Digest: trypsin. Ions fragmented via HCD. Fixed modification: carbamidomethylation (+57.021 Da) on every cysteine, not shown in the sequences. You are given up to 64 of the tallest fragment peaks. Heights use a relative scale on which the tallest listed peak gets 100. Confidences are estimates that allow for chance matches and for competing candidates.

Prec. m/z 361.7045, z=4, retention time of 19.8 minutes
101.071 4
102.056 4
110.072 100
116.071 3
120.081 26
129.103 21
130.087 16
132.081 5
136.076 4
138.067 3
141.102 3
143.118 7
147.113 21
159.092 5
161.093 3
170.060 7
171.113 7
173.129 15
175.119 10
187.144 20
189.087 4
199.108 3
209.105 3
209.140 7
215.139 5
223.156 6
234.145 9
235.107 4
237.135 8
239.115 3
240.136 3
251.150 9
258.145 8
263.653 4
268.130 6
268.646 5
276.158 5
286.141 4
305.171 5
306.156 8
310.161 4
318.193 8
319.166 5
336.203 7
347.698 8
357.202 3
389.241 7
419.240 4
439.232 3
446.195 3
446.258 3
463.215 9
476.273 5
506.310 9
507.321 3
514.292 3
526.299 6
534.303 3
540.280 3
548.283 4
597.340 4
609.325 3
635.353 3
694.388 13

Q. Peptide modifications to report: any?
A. Nope.

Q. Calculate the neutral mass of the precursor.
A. Evaluating 4 × (m/z − 1.00728) gives 1442.789 Da.

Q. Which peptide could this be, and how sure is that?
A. PTSLHTIPAHIEK
Confidence: confident, 99%

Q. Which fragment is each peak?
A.
immonium E	102.056
immonium H	110.072
y1-H2O	129.103
y1-NH3	130.087
y1	147.113
internal-TS-CO	161.093
a2	171.113
internal-TI-CO	187.144
internal-TS	189.087
b2	199.108
internal-AH	209.105
internal-TI	215.139
internal-LH-CO	223.156
internal-HT	239.115
internal-LH	251.150
a3	258.145
y4(2+)	263.653
b3-H2O	268.130
b5(2+)	268.646
y2	276.158
b3	286.141
internal-PAH	306.156
b6-H2O(2+)	310.161
b6(2+)	319.166
y6(2+)	347.698
prec-H2O(4+)	357.202
y3	389.241
internal-IPAH	419.240
internal-TSLH	439.232
y9-H2O(2+)	514.292
y4	526.299
internal-PAHIE	548.283
y5	597.340
y6	694.388

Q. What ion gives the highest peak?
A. Ion immonium H is the peak at m/z 110.072: the immonium ion of histidine.

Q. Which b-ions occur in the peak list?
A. b2, b3, b5 and b6.

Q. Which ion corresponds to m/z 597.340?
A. The peak at m/z 597.340 is y5: the last 5 residues (AHIEK), charge 1+.